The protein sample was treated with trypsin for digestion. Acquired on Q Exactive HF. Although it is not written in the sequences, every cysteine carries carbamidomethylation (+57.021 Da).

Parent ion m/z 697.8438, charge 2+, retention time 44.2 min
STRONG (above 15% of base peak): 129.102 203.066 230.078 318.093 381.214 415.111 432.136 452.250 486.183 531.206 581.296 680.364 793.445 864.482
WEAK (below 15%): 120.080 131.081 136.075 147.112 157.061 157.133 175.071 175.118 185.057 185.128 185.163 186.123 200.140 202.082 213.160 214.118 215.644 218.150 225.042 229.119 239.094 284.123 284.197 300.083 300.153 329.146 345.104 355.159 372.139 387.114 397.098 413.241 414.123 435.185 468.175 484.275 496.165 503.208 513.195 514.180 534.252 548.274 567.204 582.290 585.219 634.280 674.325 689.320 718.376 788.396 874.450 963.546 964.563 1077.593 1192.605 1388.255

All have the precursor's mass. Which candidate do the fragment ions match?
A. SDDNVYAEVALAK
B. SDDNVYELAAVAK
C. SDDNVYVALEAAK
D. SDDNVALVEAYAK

D, SDDNVALVEAYAK. Matched ions (b and y): 10 for A, 10 for B, 10 for C and 14 for D.

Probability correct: 99%
Interpreted peaks: 129.102 [y1-H2O]; 136.075 [Y immonium]; 147.112 [y1]; 157.133 [int(AL-CO)]; 175.071 [a2]; 185.057 [b2-H2O]; 185.128 [int(AL)]; 185.163 [int(LV-CO)]; 186.123 [int(NV-CO)]; 200.140 [y2-H2O]; 202.082 [int(DN-CO)]; 203.066 [b2]; 213.160 [int(LV)]; 214.118 [int(NV)]; 218.150 [y2]; 229.119 [int(VE)]; 230.078 [int(DN)]; 284.197 [int(VAL)]; 300.083 [b3-H2O]; 300.153 [int(VEA)]; 318.093 [b3]; 329.146 [int(DNV)]; 345.104 [int(DDN)]; 381.214 [y3]; 413.241 [int(ALVE)]; 414.123 [b4-H2O]; 415.111 [b4-NH3]; 432.136 [b4]; 435.185 [int(EAYA)]; 452.250 [y4]; 503.208 [a5]; 513.195 [b5-H2O]; 514.180 [b5-NH3]; 531.206 [b5]; 581.296 [y5]; 585.219 [b6-NH3]; 680.364 [y6]; 793.445 [y7]; 864.482 [y8]; 963.546 [y9]; 1077.593 [y10]